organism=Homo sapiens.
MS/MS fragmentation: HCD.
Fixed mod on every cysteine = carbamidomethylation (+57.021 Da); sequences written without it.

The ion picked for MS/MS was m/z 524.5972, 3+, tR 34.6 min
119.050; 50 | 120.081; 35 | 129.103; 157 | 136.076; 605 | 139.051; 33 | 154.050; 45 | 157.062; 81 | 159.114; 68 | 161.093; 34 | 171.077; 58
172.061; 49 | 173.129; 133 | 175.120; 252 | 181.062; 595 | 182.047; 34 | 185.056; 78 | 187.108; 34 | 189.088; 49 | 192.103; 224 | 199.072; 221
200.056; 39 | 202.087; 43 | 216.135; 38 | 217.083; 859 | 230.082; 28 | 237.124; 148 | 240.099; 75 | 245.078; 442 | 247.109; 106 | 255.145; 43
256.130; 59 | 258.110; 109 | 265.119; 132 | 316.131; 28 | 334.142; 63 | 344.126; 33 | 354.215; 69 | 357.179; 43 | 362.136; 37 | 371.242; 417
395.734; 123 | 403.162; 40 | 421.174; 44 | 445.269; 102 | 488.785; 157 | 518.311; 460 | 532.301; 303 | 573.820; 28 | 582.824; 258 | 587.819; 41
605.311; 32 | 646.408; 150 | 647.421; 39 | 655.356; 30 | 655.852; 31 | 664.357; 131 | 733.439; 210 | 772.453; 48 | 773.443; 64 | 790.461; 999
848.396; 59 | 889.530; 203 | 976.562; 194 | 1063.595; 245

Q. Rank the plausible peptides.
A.
- DEYTSSVGSKFPVR	99%

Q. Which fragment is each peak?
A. 120.081 is Imm-F, 136.076 is Imm-Y, 159.114 is internal SV-CO, 161.093 is internal TS-CO, 171.077 is internal TS-H2O, 175.120 is y1, 187.108 is internal SV, 189.088 is internal TS, 216.135 is internal SK, 217.083 is a2, 237.124 is internal YT-CO, 245.078 is b2, 247.109 is internal YT-H2O, 265.119 is internal YT, 354.215 is y3-NH3, 371.242 is y3, 395.734 is y7++, 445.269 is y8++, 488.785 is y9++, 518.311 is y4, 532.301 is y10++, 573.820 is y11-H2O++, 582.824 is y11++, 646.408 is y5, 655.356 is y12-H2O++, 655.852 is y12-H2O++ isotope, 664.357 is y12++, 733.439 is y6, 772.453 is y7-H2O, 790.461 is y7, 889.530 is y8, 976.562 is y9, 1063.595 is y10

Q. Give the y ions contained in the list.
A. y1, y3, y4, y5, y6, y7, y8, y9, y10, y11 and y12.

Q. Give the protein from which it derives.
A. Tyrosine-protein kinase BTK (BTK, Q06187), residues 549 to 562.

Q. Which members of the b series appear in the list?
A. b2.